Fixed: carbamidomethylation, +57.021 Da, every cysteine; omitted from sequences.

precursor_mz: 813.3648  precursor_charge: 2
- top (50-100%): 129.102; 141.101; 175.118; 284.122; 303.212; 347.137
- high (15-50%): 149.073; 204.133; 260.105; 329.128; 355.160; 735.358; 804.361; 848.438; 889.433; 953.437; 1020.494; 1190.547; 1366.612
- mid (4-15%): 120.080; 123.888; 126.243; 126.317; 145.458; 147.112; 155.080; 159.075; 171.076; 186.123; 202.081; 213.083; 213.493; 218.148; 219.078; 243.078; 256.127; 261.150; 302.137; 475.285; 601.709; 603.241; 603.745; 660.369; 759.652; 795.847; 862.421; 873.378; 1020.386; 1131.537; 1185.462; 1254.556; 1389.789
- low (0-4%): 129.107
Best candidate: MQSMQSASDNAGSLAK [almost certain]
Elemental formula: C63H108N20O26S2
Calculated monoisotopic mass: 1624.7185 Da
Mass error: -2.1 ppm
Bond coverage: 8 of 15
Protein match: ATP synthase gamma chain, chloroplastic (ATPC, Q41075)
Location: 326-341
Protein's organism: Phaeodactylum tricornutum
Assignments: 347.137 b3; 129.102 y1-H2O; 260.105 b2; 1020.494 y11; 1366.612 y14; 804.361 p-H2O^2+; 329.128 b3-H2O; 862.421 y9; 660.369 y7; 475.285 y5; 147.112 y1; 243.078 b2-NH3; 218.148 y2

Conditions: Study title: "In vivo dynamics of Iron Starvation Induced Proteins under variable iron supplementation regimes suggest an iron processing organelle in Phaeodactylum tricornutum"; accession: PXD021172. In terms of species, the sample is from Phaeodactylum tricornutum. Recorded for this sample: material: cells. The protease used was trypsin. Measured on Q Exactive Plus.